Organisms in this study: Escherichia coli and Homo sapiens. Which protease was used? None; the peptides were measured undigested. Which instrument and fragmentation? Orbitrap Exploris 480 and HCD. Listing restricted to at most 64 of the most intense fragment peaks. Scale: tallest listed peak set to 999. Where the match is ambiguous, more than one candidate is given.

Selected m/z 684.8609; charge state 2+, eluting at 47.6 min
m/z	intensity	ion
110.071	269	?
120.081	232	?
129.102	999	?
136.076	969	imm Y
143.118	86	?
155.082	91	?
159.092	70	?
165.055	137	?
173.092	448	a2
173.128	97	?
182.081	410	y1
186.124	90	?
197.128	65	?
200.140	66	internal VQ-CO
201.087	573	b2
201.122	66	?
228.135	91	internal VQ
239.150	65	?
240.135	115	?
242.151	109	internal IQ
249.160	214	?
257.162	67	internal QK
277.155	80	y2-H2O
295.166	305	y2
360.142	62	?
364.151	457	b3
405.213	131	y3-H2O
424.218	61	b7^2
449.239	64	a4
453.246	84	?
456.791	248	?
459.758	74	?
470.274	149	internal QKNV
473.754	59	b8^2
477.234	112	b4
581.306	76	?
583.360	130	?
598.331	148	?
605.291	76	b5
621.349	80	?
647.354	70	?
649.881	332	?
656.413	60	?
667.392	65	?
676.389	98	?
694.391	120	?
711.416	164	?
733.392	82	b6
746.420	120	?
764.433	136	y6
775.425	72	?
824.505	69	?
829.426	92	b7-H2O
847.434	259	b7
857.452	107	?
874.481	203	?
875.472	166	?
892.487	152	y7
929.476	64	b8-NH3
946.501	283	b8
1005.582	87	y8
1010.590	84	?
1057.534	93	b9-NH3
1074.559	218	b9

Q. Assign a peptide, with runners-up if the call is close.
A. AEYIQKNVQLY, very high

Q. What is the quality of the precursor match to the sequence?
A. The m/z should be 684.8615 in theory, so the error is -0.9 ppm.

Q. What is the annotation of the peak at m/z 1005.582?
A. m/z 1005.582 represents y8, namely the last 8 residues (IQKNVQLY), charge 1+.

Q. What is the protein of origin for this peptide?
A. Proteasome subunit beta type-2 (PSMB2, P49721, Homo sapiens), residues 57 to 67.